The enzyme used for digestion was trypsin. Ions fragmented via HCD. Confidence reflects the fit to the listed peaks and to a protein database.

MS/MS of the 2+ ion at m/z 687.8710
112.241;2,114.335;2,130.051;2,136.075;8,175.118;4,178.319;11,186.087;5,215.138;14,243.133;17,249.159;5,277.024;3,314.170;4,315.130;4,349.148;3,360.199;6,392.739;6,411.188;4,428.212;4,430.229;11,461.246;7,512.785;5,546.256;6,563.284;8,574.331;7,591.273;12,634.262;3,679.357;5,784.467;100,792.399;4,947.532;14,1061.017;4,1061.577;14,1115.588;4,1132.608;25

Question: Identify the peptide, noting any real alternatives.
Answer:
1. LEANYPLLTGQR 99%

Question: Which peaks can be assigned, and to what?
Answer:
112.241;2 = ?,114.335;2 = ?,130.051;2 = ?,136.075;8 = Y immonium,175.118;4 = y1,178.319;11 = ?,186.087;5 = int AN,215.138;14 = a2,243.133;17 = b2,249.159;5 = ?,277.024;3 = ?,314.170;4 = b3,315.130;4 = int EAN,349.148;3 = int ANY,360.199;6 = y3,392.739;6 = y7^2,411.188;4 = b4-NH3,428.212;4 = b4,430.229;11 = ?,461.246;7 = y4,512.785;5 = ?,546.256;6 = ?,563.284;8 = a5,574.331;7 = y5,591.273;12 = b5,634.262;3 = ?,679.357;5 = prec-NH3^2,784.467;100 = y7,792.399;4 = ?,947.532;14 = y8,1061.017;4 = ?,1061.577;14 = y9,1115.588;4 = y10-NH3,1132.608;25 = y10

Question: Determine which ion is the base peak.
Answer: m/z 784.467 is assigned as y7, that is, the last 7 residues (PLLTGQR), charge 1+.